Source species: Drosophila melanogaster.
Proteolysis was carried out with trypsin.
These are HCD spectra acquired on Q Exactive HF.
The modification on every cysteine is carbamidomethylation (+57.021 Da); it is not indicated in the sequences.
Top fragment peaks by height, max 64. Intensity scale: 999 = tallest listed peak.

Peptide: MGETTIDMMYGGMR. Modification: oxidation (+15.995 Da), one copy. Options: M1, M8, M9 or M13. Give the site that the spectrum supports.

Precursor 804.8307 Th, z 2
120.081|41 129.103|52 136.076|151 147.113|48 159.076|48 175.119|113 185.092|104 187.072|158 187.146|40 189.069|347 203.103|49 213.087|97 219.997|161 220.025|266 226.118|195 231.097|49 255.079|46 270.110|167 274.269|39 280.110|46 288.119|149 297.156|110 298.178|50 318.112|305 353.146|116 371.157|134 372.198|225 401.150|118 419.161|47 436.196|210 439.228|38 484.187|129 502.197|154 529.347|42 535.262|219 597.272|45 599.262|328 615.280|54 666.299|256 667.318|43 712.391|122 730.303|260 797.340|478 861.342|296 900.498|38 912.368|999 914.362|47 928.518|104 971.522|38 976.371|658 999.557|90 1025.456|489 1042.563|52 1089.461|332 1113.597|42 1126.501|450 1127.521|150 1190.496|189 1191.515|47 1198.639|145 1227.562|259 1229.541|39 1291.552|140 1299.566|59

The modification must be on M13, not on M9, to fit y4 at 436.196 and y5 at 599.262. A modification at M13 accounts for y4 at 436.196 and y5 at 599.262, whereas one at M8 does not. On the basis of b2 at 189.069, y8 at 976.371 and y9 at 1089.461, the site that fits is M13, not M1. Assigned site M13: MGETTIDMMYGGM[+15.9949]R.

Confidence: confident, 99%
Assigned peaks: 175.119 = y1; 436.196 = y4; 599.262 = y5; 730.303 = y6; 861.342 = y7; 976.371 = y8; 1089.461 = y9; 1190.496 = y10; 1291.552 = y11; 189.069 = b2; 318.112 = b3; 419.161 = b4; 372.198 = y4-CH4SO; 535.262 = y5-CH4SO; 797.340 = y7-CH4SO; 912.368 = y8-CH4SO; 1025.456 = y9-CH4SO; 1126.501 = y10-CH4SO; 401.150 = b4-H2O; 502.197 = b5-H2O; 615.280 = b6-H2O; 270.110 = internal-GET-H2O; 288.119 = internal-GET; 136.076 = Y immonium